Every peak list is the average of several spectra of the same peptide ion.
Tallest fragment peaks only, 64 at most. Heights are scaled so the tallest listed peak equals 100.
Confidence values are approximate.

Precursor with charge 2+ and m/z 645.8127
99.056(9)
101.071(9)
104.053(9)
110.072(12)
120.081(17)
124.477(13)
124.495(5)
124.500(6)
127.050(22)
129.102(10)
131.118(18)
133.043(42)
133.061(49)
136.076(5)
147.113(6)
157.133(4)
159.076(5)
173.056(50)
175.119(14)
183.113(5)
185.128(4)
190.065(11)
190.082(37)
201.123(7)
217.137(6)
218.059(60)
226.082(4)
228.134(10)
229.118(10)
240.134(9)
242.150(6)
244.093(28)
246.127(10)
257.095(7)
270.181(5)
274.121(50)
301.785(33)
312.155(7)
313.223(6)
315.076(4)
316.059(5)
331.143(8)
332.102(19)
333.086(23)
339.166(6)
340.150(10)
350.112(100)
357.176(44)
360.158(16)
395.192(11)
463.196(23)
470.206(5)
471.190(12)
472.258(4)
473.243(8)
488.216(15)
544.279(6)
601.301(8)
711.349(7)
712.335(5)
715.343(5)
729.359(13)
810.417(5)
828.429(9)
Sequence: QDLMLAGVIC[Carbamidomethyl]GN
Confidence in the match: 99%
Close rivals: none found
Elemental formula: C53H91N15O18S2
Calculated mass: 1289.6108 Da
Bond coverage: 9 of 11
From protein: Phenylalanine--tRNA ligase beta subunit (pheT, P07395)
Position in protein: 588-599
Taxon: Escherichia coli
Fragment ions: 133.061 y1, 190.082 y2, 350.112 y3, 463.196 y4, 244.093 b2, 357.176 b3, 488.216 b4, 601.301 b5, 729.359 b7, 828.429 b8, 173.056 y2-NH3, 332.102 y3-H2O, 333.086 y3-NH3, 226.082 b2-H2O, 339.166 b3-H2O, 340.150 b3-NH3, 470.206 b4-H2O, 471.190 b4-NH3, 711.349 b7-H2O, 712.335 b7-NH3, 810.417 b8-H2O, 101.071 a1, 157.133 internal-LA-CO, 185.128 internal-LA, 190.065 internal-C[Carbamidomethyl]G-CO, 201.123 internal-DL-CO, 218.059 internal-C[Carbamidomethyl]G, 228.134 internal-AGV, 229.118 internal-DL, 242.150 internal-LAG, 246.127 internal-IC[Carbamidomethyl]-CO, 270.181 internal-GVI, 274.121 internal-IC[Carbamidomethyl], 331.143 internal-IC[Carbamidomethyl]G, 360.158 internal-DLM, 473.243 internal-DLML, 104.053 immonium M, 133.043 immonium C(cam)

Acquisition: The sample originates from Escherichia coli. Fragmentation technique: HCD.